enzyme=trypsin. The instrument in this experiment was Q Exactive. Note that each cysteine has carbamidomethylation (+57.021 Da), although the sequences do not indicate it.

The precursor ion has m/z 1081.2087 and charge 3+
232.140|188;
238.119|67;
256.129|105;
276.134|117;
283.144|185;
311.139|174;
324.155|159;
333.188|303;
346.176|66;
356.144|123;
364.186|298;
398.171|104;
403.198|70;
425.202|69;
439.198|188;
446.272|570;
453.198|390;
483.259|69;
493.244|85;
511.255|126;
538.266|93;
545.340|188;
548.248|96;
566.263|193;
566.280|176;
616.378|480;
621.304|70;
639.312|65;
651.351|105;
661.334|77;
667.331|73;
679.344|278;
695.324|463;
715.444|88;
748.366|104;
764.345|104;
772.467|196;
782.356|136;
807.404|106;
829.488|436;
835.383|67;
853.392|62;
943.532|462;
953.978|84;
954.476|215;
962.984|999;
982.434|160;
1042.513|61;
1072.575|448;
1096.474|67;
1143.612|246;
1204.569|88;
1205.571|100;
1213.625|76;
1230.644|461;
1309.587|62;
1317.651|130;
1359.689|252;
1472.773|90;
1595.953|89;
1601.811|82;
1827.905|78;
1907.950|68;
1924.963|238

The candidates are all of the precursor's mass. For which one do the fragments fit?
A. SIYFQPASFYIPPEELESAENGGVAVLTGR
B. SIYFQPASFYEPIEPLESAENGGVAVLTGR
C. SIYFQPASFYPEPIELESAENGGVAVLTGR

Option A.

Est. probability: 99%
Explained peaks: 232.140 y2, 333.188 y3, 446.272 y4, 545.340 y5, 616.378 y6, 715.444 y7, 772.467 y8, 829.488 y9, 943.532 y10, 1072.575 y11, 1143.612 y12, 1230.644 y13, 1359.689 y14, 1472.773 y15, 1601.811 y16, 1827.905 y18, 1924.963 y19, 962.984 y19^2, 364.186 b3, 511.255 b4, 639.312 b5, 807.404 b7, 1204.569 b10, 1317.651 b11, 1213.625 y13-17, 1907.950 y19-17, 953.978 y19-18^2, 954.476 y19-17^2, 346.176 b3-18, 493.244 b4-18, 621.304 b5-18, 483.259 a4, 238.119 internal-PAS-18, 256.129 internal-PAS, 276.134 internal-FQ, 283.144 internal-YF-28, 311.139 internal-YF, 324.155 internal-PPE, 356.144 internal-PEE, 398.171 internal-SFY, 403.198 internal-PASF, 439.198 internal-YFQ, 453.198 internal-PPEE, 566.263 internal-PASFY, 566.280 internal-PPEEL, 679.344 internal-PASFYI, 695.324 internal-PPEELE, 1205.571 b10 13C